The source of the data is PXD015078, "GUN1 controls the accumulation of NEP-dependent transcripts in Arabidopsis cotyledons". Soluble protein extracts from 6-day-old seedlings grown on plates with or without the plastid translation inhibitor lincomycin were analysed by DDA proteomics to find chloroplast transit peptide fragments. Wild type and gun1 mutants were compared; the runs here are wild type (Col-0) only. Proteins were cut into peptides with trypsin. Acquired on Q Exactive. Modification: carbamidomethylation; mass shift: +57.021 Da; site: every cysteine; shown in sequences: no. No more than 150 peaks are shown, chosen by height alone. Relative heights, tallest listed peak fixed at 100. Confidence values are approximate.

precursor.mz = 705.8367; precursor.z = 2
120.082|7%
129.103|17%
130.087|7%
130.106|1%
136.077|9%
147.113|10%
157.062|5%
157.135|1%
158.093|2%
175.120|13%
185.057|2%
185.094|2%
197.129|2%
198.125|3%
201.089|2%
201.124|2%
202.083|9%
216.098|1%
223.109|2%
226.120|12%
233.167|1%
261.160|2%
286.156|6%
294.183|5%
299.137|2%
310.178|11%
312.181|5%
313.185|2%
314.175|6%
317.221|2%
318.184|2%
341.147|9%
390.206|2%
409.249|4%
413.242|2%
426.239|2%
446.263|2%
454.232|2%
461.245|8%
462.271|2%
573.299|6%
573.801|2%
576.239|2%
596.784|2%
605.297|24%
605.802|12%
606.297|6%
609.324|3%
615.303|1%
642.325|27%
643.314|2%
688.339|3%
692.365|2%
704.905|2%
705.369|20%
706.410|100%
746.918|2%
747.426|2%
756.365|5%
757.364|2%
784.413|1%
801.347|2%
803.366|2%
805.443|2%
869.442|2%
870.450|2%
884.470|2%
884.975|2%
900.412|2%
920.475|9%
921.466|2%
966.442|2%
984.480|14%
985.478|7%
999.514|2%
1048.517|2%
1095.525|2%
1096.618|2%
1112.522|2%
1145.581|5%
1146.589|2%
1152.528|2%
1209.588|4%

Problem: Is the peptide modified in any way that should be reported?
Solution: Yes; oxidation on M7.

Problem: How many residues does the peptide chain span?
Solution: Length: 12 residues.

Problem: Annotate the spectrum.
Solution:
y1-H2O: 129.103
y1-NH3: 130.087
y1-H2O 13C: 130.106
Imm-Y: 136.077
y1: 147.113
b2-NH3: 185.057
b2: 202.083
b3: 299.137
y2: 310.178
int. PQD: 341.147
y3: 409.249
int. PQDI: 454.232
y10-CH4SO++: 573.299
y10-CH4SO++ 13C: 573.801
y10-NH3++: 596.784
y10++: 605.297
y10++ 13C: 605.802
y5: 609.324
y6-CH4SO: 692.365
y6: 756.365
y6 13C: 757.364
y7: 869.442
y7 13C: 870.450
y8-CH4SO: 920.475
y8: 984.480
y8 13C: 985.478
y9-NH3: 1095.525
y9: 1112.522
y10-CH4SO: 1145.581
y10-CH4SO 13C: 1146.589
y10: 1209.588

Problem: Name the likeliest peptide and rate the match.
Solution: {"SNPQDIM[Oxidation]AEVYK": "99%"}

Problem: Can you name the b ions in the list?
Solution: b2 and b3.

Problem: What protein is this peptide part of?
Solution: Cathepsin B-like protease 3 (CATHB3, Q94K85), residues 242 to 253 (other genes whose proteins hold it: 2).